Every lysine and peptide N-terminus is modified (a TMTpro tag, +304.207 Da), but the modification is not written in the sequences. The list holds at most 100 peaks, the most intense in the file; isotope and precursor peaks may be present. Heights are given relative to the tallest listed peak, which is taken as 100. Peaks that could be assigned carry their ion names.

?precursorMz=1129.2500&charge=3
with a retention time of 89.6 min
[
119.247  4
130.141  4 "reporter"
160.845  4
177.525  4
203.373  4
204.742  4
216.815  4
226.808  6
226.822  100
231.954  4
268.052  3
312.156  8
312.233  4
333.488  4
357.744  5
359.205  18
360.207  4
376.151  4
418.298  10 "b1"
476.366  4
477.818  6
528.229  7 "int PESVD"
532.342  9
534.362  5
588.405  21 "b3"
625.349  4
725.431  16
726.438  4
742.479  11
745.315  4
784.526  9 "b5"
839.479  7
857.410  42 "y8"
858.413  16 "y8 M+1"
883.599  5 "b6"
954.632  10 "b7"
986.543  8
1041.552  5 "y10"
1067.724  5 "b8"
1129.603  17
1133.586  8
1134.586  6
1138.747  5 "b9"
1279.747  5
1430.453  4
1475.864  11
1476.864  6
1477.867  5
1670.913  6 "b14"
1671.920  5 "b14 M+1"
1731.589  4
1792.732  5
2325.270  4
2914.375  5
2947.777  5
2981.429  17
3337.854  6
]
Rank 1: LGIPVVAIADTNSDPESVDFAIPGNDDAIR [90%]
Monoisotopic mass: 3384.7374 Da
Precursor mass error: -2.7 ppm
Explained intensity: 29%
Cleavages seen: 10 of 29
Protein: Small ribosomal subunit protein uS2 (rpsB, Q6MGY6)
Position in protein: 179-208
Neutral mass: 3384.728 Da
Order not shown by the fragments: G2-I3, P4-V5, D10-D14, P15-F20, A21-I22, P23-R30

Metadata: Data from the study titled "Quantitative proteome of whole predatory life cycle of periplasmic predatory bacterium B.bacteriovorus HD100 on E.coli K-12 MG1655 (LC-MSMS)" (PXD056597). Origin (species): Bdellovibrio bacteriovorus HD100. The sample: strain: HD100 and K-12 MG1655; material: cell pellet; genotype: wild type; medium: Ca/HEPES buffer. Peptides were produced with trypsin as the protease. MS used: Orbitrap Fusion Lumos.